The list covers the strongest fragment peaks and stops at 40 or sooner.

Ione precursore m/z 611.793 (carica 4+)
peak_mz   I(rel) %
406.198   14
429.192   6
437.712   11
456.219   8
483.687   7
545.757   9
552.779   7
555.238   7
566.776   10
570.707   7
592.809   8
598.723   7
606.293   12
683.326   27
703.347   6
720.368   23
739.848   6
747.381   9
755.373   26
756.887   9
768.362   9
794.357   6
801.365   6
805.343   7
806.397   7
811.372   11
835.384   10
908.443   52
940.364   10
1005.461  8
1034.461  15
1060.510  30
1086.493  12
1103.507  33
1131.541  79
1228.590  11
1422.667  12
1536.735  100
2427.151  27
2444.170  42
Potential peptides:
* YRPGRC[Carbamidomethyl]VGNAPPPNPQGC[Carbamidomethyl]YRK | 90%
Matched intensity: 56% | Cleavages seen: 6 of 20 | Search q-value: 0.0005 | Source protein: Putative keratin-associated protein (A0A8K1W198) | Residues: 329-349 | Order taken from the database: Y1-N9, P12-N14, G17-K21
Annotated peaks:
mz,ion
683.33,y_5
811.37,y_6
406.20,y_6++
908.44,y_7
1060.51,b_9
1131.54,b_10
1228.59,b_11
1536.74,b_14
794.36,y_6-NH3
1005.46,y_8-NH3
606.29,b_11-NH3++
703.35,b_13-NH3++
2444.17,prec

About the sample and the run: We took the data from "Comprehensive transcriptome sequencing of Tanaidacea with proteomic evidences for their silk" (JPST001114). Sample origin: Zeuxo ezoensis. Digestion enzyme: trypsin. The instrument used was timsTOF Pro.